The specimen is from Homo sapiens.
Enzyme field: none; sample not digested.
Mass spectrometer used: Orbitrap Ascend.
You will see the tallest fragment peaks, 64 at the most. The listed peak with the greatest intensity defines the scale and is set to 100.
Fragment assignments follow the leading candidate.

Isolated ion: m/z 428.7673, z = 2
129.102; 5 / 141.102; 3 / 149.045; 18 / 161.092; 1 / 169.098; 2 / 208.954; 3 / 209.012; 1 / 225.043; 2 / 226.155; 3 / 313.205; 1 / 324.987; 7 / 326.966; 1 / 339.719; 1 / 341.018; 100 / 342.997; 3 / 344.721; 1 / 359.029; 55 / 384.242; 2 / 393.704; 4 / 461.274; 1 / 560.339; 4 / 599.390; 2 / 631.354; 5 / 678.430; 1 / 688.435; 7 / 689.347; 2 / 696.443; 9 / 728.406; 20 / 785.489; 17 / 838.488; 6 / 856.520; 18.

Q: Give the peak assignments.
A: 856.52 -> precursor | 785.49 -> y8 | 696.44 -> b7 | 688.44 -> y7 | 560.34 -> y6 | 141.10 -> a2 | 384.24 -> b8++ | 169.10 -> b2 | 339.72 -> b7-H2O++ | 344.72 -> y7++ | 461.27 -> y5 | 161.09 -> y2 | 678.43 -> b7-H2O

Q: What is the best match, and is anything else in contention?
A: APKVKATAA
ID confidence: confident

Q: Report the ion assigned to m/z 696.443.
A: The ion at m/z 696.443 is b7, corresponding to the first 7 residues (APKVKAT), charge 1+.

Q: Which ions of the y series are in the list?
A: y2, y5, y6, y7 and y8.

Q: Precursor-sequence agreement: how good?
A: With a calculated m/z of 428.7662, the error comes to +2.6 ppm.

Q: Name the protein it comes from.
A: Cytochrome b-c1 complex subunit 2, mitochondrial (UQCRC2, P22695), residues 19 to 27.